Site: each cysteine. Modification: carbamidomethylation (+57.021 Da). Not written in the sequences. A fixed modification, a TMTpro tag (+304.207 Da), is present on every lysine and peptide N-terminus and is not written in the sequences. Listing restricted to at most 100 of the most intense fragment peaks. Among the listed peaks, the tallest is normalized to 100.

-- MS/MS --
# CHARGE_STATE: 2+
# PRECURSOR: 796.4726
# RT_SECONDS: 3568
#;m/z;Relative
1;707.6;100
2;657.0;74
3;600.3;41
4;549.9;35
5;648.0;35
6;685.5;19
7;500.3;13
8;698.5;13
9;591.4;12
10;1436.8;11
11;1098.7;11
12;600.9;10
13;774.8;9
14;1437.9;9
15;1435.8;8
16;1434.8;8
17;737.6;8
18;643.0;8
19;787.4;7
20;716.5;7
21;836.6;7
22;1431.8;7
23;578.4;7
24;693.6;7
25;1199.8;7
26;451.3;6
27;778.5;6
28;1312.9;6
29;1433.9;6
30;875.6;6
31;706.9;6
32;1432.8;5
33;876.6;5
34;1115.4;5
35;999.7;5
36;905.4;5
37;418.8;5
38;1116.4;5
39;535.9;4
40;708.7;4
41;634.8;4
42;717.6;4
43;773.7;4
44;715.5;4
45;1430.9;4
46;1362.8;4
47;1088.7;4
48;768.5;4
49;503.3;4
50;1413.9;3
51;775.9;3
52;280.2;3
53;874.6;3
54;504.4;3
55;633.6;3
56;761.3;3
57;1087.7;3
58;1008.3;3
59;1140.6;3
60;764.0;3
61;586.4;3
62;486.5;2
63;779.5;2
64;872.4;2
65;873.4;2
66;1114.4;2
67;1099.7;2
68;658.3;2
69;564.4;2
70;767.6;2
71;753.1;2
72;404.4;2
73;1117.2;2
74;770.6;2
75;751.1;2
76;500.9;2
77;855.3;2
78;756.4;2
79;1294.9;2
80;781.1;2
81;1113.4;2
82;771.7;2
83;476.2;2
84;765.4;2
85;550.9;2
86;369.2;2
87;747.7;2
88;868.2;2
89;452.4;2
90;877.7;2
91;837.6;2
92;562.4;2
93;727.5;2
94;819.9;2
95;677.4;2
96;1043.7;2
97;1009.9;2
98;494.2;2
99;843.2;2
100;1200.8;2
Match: KVYVTLTC [0.99]
Monoisotopic mass: 1590.9300 Da
Mass error: +0.4 ppm
Cleavages seen: 7 of 7
Species: Homo sapiens
Cleavage: one end was not made by the enzyme
Labelled peaks: y2+ = 280.2, y4-H2O+ = 476.2, b4++ = 549.9, b5-H2O++ = 591.4, b5++ = 600.3, b6-H2O++ = 648.0, b6++ = 657.0, b7-H2O++ = 698.5, b7++ = 707.6, b1+ = 737.6, y6+ = 756.4, b2+ = 836.6, b2+ M+1 = 837.6, b3+ = 999.7, b4+ = 1098.7, b4+ M+1 = 1099.7, b5+ = 1199.8, b5+ M+1 = 1200.8, b6-H2O+ = 1294.9, b6+ = 1312.9, b7+ = 1413.9

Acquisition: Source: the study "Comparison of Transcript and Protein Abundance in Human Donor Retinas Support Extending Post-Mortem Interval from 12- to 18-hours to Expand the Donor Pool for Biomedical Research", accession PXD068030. This one is from Homo sapiens. Conditions of this sample: material: retina (macular punch inferior to fovea); mixed in multiplex: post-mortem interval 12 h and 18 h, 7 donors; fraction: high pH fraction 28% acetonitrile. The digesting enzyme was trypsin. These are CID spectra acquired on Orbitrap Eclipse. Fragment masses are of low resolution, good to about 0.5 m/z.